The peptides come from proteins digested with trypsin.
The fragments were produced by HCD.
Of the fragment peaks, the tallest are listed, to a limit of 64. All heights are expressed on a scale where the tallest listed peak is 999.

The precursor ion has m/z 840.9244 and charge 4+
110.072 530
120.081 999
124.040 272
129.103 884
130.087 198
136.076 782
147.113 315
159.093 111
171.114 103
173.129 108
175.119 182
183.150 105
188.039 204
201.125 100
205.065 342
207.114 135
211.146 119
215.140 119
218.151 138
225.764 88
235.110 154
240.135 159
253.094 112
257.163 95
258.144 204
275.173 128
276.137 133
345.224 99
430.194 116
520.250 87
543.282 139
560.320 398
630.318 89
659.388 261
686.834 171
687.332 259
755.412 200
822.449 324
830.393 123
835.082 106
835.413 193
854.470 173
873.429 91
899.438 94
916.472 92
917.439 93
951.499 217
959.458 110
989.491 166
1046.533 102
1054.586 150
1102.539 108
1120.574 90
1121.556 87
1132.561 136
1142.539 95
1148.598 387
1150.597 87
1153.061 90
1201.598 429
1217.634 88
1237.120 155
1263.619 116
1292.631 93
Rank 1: FSINGKPIYHFMGTSTFSQYTVVHDVSVAK - 0.90
Chemical formula: C155H230N38O44S
Share of listed intensity explained: 44%
Observed mass: 3359.668 Da
Residues the ladder does not order: F1-S2, I3-I8, Y9-H10, F11-Q19, T21-V22, H24-V28
Fragment assignments: 110.072 Imm-H, 120.081 Imm-F, 129.103 y1-H2O+, 130.087 y1-NH3+, 136.076 Imm-Y, 147.113 y1+, 201.125 y2-NH3+, 207.114 a2+, 218.151 y2+, 235.110 b2+, 240.135 int(SVA-H2O), 258.144 int(SVA), 630.318 b6-NH3+, 755.412 y7+, 835.413 y22+++, 854.470 y8+, 1054.586 y10+, 1102.539 y20++, 1217.634 y11+